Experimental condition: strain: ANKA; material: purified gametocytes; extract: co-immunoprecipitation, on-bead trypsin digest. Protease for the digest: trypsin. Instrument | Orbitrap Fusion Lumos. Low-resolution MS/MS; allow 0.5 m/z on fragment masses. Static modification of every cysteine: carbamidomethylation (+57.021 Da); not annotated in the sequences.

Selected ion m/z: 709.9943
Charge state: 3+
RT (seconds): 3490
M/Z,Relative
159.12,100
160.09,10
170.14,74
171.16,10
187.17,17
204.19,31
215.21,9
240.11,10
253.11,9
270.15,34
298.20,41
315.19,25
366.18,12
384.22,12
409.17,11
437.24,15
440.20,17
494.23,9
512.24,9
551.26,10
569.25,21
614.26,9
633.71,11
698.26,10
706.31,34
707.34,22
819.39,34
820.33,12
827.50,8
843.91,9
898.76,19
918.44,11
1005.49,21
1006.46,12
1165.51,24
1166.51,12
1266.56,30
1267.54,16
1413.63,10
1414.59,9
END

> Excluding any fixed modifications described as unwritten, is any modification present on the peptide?
Modifications to report: none.

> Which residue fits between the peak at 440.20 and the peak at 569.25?
Here the gap is 129.05, a match for glutamate (E) with its residue mass of 129.04.

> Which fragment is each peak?
270.15: y2 +HN | 440.20: y4 +GL | 569.25: y5 +E | 706.31: y6 +H | 819.39: y7 +L | 918.44: y8 +V | 1005.49: y9 +S | 1165.51: y10 +C | 1266.56: y11 +T | 633.71: y11^2 | 1413.63: y12 +F | 315.19: b2 +WQ | 614.26: b5 +QGN | 253.11: y2-17 | 366.18: y3-17 | 551.26: y5-18 | 494.23: y9-18^2 | 298.20: b2-17 | 698.26: b6-17 or y12-18^2 | 159.12: immonium W | 820.33: y7 13C | 1006.46: y9 13C | 1166.51: y10 13C | 1267.54: y11 13C | 1414.59: y12 13C

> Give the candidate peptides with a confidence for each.
1) WQQGNTFTCSVLHEGLHN (prob. 99%)

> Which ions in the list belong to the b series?
b2 and b5.

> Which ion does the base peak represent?
The peak at m/z 159.12 comes from immonium W, that is, the immonium ion of tryptophan.